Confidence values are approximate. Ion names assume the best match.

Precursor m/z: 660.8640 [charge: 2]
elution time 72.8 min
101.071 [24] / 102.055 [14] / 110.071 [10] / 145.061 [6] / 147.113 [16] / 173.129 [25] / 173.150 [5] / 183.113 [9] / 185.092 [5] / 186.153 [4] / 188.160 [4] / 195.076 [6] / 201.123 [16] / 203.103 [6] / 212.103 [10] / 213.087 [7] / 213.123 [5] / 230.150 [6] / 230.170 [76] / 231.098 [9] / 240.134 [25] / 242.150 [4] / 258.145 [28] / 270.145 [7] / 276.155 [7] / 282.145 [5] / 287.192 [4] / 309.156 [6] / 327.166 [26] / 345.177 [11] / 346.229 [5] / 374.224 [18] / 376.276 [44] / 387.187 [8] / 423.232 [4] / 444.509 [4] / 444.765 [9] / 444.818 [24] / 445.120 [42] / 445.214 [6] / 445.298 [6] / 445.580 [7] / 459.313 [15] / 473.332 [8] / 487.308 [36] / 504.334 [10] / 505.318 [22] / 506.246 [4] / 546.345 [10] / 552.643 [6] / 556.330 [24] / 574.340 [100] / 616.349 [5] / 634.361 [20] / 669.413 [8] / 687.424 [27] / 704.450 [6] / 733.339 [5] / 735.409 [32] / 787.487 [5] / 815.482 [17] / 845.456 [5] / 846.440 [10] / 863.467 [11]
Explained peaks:
101.07 imm Q
102.06 imm E
145.06 b2
230.15 a3
230.17 intact tag
240.13 b3-18
258.15 b3
327.17 b4-18
345.18 b4
376.28 y1
423.23 y5-18(2+)
487.31 y2-18
505.32 y2
616.35 y3-18
634.36 y3
735.41 y4
845.46 y5-18
846.44 y5-17
863.47 y5
Suggested sequence: GSISIQTEEK(+229.16), firm
Calculated monoisotopic mass: 1319.7136 Da
Error: -0.1 ppm
Intensity explained: 43%
Backbone bonds with an ion: 8 of 9
Source protein: Semenogelin-2 (SEMG2, Q02383)
Taxon: Homo sapiens
Measured neutral mass: 1319.713 Da
Order not shown by the fragments: G1-S2

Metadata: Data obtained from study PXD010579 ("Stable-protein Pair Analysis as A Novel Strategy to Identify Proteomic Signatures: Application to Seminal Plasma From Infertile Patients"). Sample species: Homo sapiens. Cell-free seminal plasma; reduction with TCEP, alkylation with IAA, acetone precipitation, trypsin digestion; TMT 10-plex labelling, C18 clean-up; nano-LC C18 320 min gradient on LTQ-Orbitrap Velos, positive mode, top-50 HCD MS2. Recorded for this sample: material: seminal plasma. Enzymatic digestion was performed using trypsin. MS2 spectra: HCD, acquired on LTQ Orbitrap Velos.